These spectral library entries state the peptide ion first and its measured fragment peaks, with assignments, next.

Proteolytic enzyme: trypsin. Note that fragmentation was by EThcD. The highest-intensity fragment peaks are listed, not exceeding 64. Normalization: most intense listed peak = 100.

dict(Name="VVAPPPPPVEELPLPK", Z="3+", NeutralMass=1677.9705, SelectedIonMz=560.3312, data=[(148.508, 14), (171.149, 9, "a2"), (178.314, 20), (178.320, 100), (199.144, 22, "b2"), (270.181, 14, "b3"), (278.113, 7), (281.173, 7), (298.176, 21), (329.699, 18), (378.225, 6), (378.726, 7), (427.760, 11), (454.301, 7, "y4"), (492.281, 7), (494.285, 11, "y14³⁺"), (494.619, 15, "y14³⁺ 13C"), (508.312, 12), (521.307, 7), (539.287, 6), (551.366, 11, "z5"), (555.281, 8), (588.793, 5), (613.342, 7), (613.845, 7), (645.335, 11), (650.349, 11), (657.382, 7), (680.408, 6, "z6"), (693.868, 10), (696.425, 8, "y6"), (698.384, 31), (701.363, 5), (701.876, 11), (705.404, 31, "y13²⁺"), (718.410, 8), (721.383, 10), (732.736, 7), (733.413, 10), (740.922, 41, "y14²⁺"), (741.424, 44, "y14²⁺ 13C"), (747.741, 9), (750.886, 9), (782.445, 6, "z15²⁺"), (782.950, 11), (803.949, 12), (809.451, 23, "z7"), (868.455, 17), (871.538, 29, "c9"), (935.004, 5), (935.147, 6), (983.481, 28), (1000.579, 15, "c10"), (1021.590, 17, "y9"), (1031.518, 13), (1113.099, 7), (1120.608, 19), (1122.613, 10), (1129.622, 24, "c11"), (1160.560, 7), (1339.756, 20, "c13"), (1387.730, 6), (1465.819, 7, "z14+H"), (1522.763, 16)])
How sure: firm

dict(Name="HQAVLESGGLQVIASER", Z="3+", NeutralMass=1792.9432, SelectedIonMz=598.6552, data=[(147.113, 5), (159.100, 5, "z1"), (178.318, 17), (228.134, 6), (343.234, 4), (391.193, 6, "y3"), (398.240, 10), (453.256, 4, "c4"), (462.231, 8, "y4"), (496.762, 6, "b10²⁺"), (511.324, 8), (559.296, 5, "z5"), (560.791, 9, "b11²⁺"), (566.341, 3, "c5"), (575.314, 13, "y5"), (590.341, 5), (590.833, 4), (592.651, 8, "precursor-H2O³⁺"), (600.336, 3), (610.325, 17, "b12²⁺"), (658.365, 6, "z6"), (666.867, 10, "b13²⁺"), (671.347, 3, "y13-NH3²⁺"), (672.356, 8), (674.383, 5, "y6"), (687.367, 9), (695.383, 5, "c6"), (702.385, 9, "b14²⁺"), (745.900, 5, "b15²⁺"), (747.893, 4), (748.144, 8), (748.394, 6), (784.433, 7, "y7-H2O"), (797.719, 3), (800.451, 17), (802.441, 5, "y7"), (855.456, 6), (861.448, 4), (913.536, 4), (954.536, 5, "y9-H2O"), (970.556, 16), (982.520, 3), (997.193, 4), (997.861, 6), (1024.587, 4), (1051.578, 13), (1067.620, 4), (1068.604, 24), (1100.582, 5, "z11"), (1137.599, 7, "c11"), (1153.668, 15), (1170.695, 8), (1181.664, 53), (1195.668, 3), (1197.682, 20), (1198.690, 100), (1236.668, 8, "c12"), (1342.709, 4, "z13"), (1349.752, 4, "c13"), (1420.786, 3, "c14"), (1441.775, 4, "z14"), (1507.817, 3, "c15"), (1512.808, 4, "z15"), (1636.862, 16, "c16")])
How sure: firm

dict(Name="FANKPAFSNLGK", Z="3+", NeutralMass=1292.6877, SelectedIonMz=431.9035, data=[(120.081, 9, "F immonium"), (130.097, 13), (148.060, 16), (148.507, 20), (178.313, 10), (178.320, 100), (185.128, 18), (219.112, 9, "b2"), (227.175, 24), (258.144, 24), (301.199, 8, "z3"), (318.179, 12), (320.919, 16), (322.916, 12), (343.161, 35), (350.182, 13, "c3"), (359.178, 9), (372.188, 8, "int SNLG"), (390.211, 9), (409.677, 17), (415.036, 23), (415.243, 9, "z4"), (416.212, 15), (422.227, 22), (422.248, 19), (422.738, 58), (425.226, 18), (427.227, 8), (427.478, 14), (502.274, 20, "z5"), (504.273, 10), (525.768, 8), (538.298, 30, "y10²⁺"), (565.806, 8, "z11²⁺"), (573.816, 13, "y11²⁺"), (574.962, 14), (575.329, 23, "c5"), (575.636, 18), (582.812, 23, "c11²⁺"), (652.342, 15), (678.360, 28), (691.394, 13), (714.247, 18), (720.379, 24, "z7"), (731.418, 25), (732.421, 48), (748.414, 17), (762.370, 8), (793.434, 25, "c7"), (802.486, 23), (845.479, 54), (846.466, 28), (847.458, 19), (848.472, 10), (861.500, 49), (862.310, 11), (862.502, 53), (864.489, 21), (880.467, 37, "c8"), (945.523, 17, "z9"), (978.587, 8), (994.508, 38, "c9"), (1164.620, 12, "c11"), (1199.251, 10)])
How sure: firm

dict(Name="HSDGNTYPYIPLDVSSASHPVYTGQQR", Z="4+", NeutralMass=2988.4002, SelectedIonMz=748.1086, data=[(178.314, 50), (178.321, 82), (357.188, 38), (379.148, 15, "b7-H2O²⁺"), (388.154, 65, "b7²⁺"), (451.164, 13), (528.216, 16, "c5"), (535.268, 34, "z9²⁺"), (543.277, 11, "y9²⁺"), (574.754, 84, "b10²⁺"), (578.783, 15, "z10²⁺"), (614.643, 51, "y17³⁺"), (629.263, 28, "c6"), (657.819, 45, "z12²⁺"), (665.828, 13, "y12²⁺"), (701.336, 17, "z13²⁺"), (701.836, 24, "z13²⁺ 13C"), (739.043, 60, "y20³⁺"), (742.669, 11), (744.105, 16), (775.300, 46, "b7"), (886.777, 13), (898.385, 17), (898.587, 37), (898.786, 42), (898.988, 37), (899.186, 41), (921.460, 96, "y17²⁺"), (961.447, 27, "c18²⁺"), (969.994, 18, "z18²⁺"), (1014.504, 22), (1050.525, 12, "y19-H2O²⁺"), (1058.512, 15), (1060.035, 12), (1069.527, 20, "z9"), (1101.047, 12), (1108.059, 63, "y20²⁺"), (1108.560, 100, "y20²⁺ 13C"), (1115.547, 15), (1121.522, 17), (1122.977, 12), (1123.051, 19), (1123.233, 24), (1123.481, 30), (1123.556, 73), (1148.498, 23, "b10"), (1164.616, 21), (1181.581, 42, "z21²⁺"), (1210.067, 14), (1232.104, 20, "z22²⁺"), (1232.606, 38, "z22²⁺ 13C"), (1260.096, 19, "c23²⁺"), (1288.603, 51, "c24²⁺"), (1293.654, 16), (1317.644, 11, "z24²⁺"), (1352.635, 27, "c25²⁺"), (1375.149, 21, "z25²⁺"), (1375.652, 45, "c12"), (1416.661, 66, "c26²⁺"), (1435.746, 12), (1436.746, 16), (1589.759, 19, "c14"), (1676.787, 38, "c15"), (1921.882, 21, "c18")])
How sure: firm